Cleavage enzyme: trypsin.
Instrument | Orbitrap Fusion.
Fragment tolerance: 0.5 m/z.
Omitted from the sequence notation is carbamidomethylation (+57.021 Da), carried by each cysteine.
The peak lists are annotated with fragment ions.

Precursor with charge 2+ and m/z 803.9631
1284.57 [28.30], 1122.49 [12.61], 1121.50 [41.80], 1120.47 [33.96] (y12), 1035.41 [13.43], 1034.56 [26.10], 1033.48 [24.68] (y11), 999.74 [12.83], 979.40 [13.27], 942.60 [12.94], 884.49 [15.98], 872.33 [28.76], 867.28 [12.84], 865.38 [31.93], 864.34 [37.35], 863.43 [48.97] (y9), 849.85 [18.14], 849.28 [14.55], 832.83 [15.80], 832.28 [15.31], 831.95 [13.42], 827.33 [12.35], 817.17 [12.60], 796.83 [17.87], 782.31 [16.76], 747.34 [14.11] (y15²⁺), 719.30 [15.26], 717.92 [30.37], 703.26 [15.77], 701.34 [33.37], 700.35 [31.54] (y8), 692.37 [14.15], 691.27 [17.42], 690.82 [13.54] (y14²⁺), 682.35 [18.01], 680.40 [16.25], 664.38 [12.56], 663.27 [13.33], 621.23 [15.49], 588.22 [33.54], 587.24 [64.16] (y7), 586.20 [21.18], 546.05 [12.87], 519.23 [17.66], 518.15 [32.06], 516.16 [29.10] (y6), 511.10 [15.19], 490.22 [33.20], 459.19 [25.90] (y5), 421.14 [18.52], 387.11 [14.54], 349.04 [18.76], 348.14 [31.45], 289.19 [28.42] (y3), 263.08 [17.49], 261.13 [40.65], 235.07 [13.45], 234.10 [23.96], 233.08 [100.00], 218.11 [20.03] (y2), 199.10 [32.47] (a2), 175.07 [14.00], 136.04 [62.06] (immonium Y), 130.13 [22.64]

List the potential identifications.
1. LLPYSGLYIAGGIAAK 99%